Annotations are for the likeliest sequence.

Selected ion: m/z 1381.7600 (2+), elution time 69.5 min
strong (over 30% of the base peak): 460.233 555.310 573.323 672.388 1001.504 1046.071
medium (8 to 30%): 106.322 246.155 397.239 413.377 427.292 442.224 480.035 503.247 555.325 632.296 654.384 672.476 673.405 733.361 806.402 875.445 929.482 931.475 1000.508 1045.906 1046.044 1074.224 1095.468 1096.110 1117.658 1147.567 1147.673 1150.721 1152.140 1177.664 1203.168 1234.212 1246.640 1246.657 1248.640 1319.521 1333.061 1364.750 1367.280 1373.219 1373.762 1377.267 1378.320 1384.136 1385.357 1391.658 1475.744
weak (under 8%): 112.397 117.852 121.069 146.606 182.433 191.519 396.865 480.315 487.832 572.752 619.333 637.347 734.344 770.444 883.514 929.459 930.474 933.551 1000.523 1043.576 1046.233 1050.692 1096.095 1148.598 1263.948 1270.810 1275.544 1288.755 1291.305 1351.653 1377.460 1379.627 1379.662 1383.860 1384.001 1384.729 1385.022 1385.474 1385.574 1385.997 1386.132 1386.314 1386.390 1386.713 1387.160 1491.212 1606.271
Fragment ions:
| m/z | ion |
|---|---|
| 246.155 | y_2 +AR |
| 503.247 | y_4 +EQ |
| 632.296 | y_5 +E |
| 929.459 | y_8 +PVT |
| 1000.508 | y_9 +A |
| 1147.567 | y_10 +F |
| 1246.640 | y_11 +V |
| 806.402 | y_14^2 +HEV |
| 1046.071 | y_19^2 |
| 1152.140 | y_21^2 +LV |
| 460.233 | b_4 |
| 573.323 | b_5 +L |
| 672.388 | b_6 +V |
| 1288.755 | b_12 |
| 875.445 | y_16-18^2 |
| 442.224 | b_4-18 |
| 555.310 | b_5-18 |
| 654.384 | b_6-18 |
| 1373.219 | parent-17^2 |
| 427.292 | internal LTLV |
| 480.315 | internal PLLGV |
Best hit: [+57.0215]-STLTLVPLLGVHEVVFAPVTEEQAR
Posterior probability: 75%
Runners-up: another sequence or form, probability 25%
Precursor neutral mass: 2761.505 Da

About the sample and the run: Source species: Homo sapiens. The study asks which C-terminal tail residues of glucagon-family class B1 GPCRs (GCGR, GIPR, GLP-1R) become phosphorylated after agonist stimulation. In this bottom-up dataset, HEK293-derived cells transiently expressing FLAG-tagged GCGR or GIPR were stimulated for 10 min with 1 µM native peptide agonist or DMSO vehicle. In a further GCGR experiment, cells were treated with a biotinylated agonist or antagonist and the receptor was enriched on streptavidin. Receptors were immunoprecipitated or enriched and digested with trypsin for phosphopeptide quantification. Experimental condition: strain: FreeStyle 293-F; material: cells; treatment: vehicle (DMSO); time: 10 min. The digestion used trypsin.